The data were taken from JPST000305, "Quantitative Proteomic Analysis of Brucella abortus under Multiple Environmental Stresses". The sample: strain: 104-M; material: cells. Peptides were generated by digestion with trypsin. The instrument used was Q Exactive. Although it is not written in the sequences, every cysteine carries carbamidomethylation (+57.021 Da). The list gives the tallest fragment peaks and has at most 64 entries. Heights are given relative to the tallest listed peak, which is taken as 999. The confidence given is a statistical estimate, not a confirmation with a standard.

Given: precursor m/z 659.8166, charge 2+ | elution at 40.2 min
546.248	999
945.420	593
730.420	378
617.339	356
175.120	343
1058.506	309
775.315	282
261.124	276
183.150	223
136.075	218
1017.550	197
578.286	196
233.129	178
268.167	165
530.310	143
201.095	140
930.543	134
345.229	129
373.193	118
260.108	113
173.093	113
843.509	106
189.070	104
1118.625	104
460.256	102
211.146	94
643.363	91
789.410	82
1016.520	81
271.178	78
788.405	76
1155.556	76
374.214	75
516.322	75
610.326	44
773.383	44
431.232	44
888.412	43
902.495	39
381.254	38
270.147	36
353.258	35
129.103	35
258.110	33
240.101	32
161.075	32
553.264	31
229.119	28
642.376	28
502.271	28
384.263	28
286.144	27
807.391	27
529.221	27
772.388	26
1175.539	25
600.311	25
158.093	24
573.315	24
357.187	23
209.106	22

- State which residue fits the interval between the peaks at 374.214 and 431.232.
  A gap of 57.018 fits glycine (G), residue mass 57.021.

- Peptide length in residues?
  Residue count: 11.

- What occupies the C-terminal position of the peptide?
  The residue is arginine (R).

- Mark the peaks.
  - 175.120: y1
- 546.248: y4
- 775.315: y6
- 888.412: y7
- 945.420: y8
- 1058.506: y9
- 1155.556: y10
- 578.286: y10^2
- 261.124: b2
- 374.214: b3
- 431.232: b4
- 773.383: b7
- 158.093: y1-NH3
- 529.221: y4-NH3
- 233.129: a2
- 183.150: int PL-CO
- 211.146: int PL
- 268.167: int PLG
- 381.254: int PLGI
- 610.326: int PLGIND
- 136.075: Y immonium

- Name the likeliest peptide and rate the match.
  #1 YPLGINDPNCR (0.99)
Probable second peptide in the scan: AETSSLISGVAQR (2+), giving y5 530.310, y6 617.339, y7 730.420, y8 843.509, y9 930.543, y11 1118.625